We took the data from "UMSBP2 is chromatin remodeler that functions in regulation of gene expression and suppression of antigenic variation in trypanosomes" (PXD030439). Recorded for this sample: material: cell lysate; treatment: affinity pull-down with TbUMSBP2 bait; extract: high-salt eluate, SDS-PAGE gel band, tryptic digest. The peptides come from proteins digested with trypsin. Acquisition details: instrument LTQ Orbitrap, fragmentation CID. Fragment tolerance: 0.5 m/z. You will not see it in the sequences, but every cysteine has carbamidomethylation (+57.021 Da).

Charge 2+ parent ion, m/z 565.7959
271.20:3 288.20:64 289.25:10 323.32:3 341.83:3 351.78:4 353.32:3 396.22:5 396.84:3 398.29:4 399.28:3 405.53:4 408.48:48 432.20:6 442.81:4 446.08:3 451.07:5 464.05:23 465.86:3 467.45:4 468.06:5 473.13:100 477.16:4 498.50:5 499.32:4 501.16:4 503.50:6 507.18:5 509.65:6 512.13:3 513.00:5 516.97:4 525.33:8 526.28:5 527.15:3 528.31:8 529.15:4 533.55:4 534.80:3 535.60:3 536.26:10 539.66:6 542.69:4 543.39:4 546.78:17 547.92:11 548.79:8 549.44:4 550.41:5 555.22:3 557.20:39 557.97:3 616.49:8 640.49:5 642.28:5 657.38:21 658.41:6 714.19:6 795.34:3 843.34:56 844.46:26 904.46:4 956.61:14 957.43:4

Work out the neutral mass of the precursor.
Neutral mass = 2 × (m/z − 1.00728) = 1129.577 Da.

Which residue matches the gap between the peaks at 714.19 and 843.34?
A difference of 129.15 is observed; it matches glutamate (E), residue mass 129.04.

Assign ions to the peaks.
* 408.48 = y(6)(2+)
* 473.13 = y(7)(2+)
* 714.19 = b(6)
* 843.34 = b(7)
* 956.61 = b(8)
* 271.20 = y(2)-NH3
* 528.31 = y(4)-H2O
* 464.05 = y(7)-H2O(2+)
* 288.20 = y(2) or a(3)
* 557.20 = parent-H2O(2+)
* 844.46 = b(7) 13C
* 957.43 = b(8) 13C

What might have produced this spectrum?
ADEIREEIR
Confidence in the match: very high
Other candidates: n/a

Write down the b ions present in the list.
b6, b7 and b8.

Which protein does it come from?
Alanine aminotransferase, putative (TB927.1.3950, Q4GYI2), residues 105 to 113.

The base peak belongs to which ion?
The annotation at m/z 473.13 is y(7)(2+), which stands for the last 7 residues (EIREEIR), charge 2+.

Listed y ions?
y6 and y7.